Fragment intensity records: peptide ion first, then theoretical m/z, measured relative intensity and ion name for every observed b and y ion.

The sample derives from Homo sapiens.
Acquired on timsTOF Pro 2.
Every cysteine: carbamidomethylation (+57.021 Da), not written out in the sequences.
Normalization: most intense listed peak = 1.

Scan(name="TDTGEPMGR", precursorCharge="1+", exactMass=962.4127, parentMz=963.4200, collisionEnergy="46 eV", mz=[460.2337, 589.2762, 646.2977, 732.2869, 747.3454], I=[0.821, 0.358, 0.474, 0.516, 1.000], ion=["y4", "y5", "y6", "b7", "y7"])

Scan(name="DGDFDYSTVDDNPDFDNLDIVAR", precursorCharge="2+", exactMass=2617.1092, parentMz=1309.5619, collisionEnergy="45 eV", mz=[573.3355, 800.4625, 915.4894, 1000.3894, 1618.7344], I=[0.733, 0.400, 1.000, 0.467, 0.733], ion=["y5", "y7", "y8", "b9", "y14"])

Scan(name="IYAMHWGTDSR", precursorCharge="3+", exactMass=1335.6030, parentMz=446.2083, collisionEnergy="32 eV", mz=[262.1510, 377.1779, 535.2471, 721.3264, 858.3853, 859.3920, 989.4258], I=[1.000, 0.624, 0.639, 0.496, 0.361, 0.556, 0.188], ion=["y2", "y3", "y5", "y6", "y7", "b7", "y8"])

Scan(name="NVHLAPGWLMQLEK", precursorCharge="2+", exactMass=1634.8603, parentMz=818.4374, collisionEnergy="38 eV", mz=[276.1554, 351.1775, 389.2395, 464.2616, 535.2987, 648.3385, 761.4226, 875.4523, 1101.5762, 1119.5768, 1172.6133], I=[0.386, 0.842, 0.733, 0.832, 0.921, 0.238, 0.673, 1.000, 0.723, 0.535, 0.346], ion=["y2", "b3", "y3", "b4", "b5", "y5", "y6", "b8", "y9", "b10", "y10"])

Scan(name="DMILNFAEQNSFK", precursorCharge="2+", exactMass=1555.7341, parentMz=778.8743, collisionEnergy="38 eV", mz=[247.0747, 360.1588, 381.2133, 473.2428, 495.2562, 587.2858, 623.3148, 734.3542, 752.3574, 805.3913, 823.3945, 970.4629, 1084.5059, 1197.5898, 1263.5674], I=[1.000, 0.732, 0.626, 0.537, 0.285, 0.732, 0.350, 0.545, 0.382, 0.154, 0.650, 0.163, 0.358, 0.480, 0.285], ion=["b2", "b3", "y3", "b4", "y4", "b5", "y5", "b6", "y6", "b7", "y7", "y8", "y9", "y10", "b11"])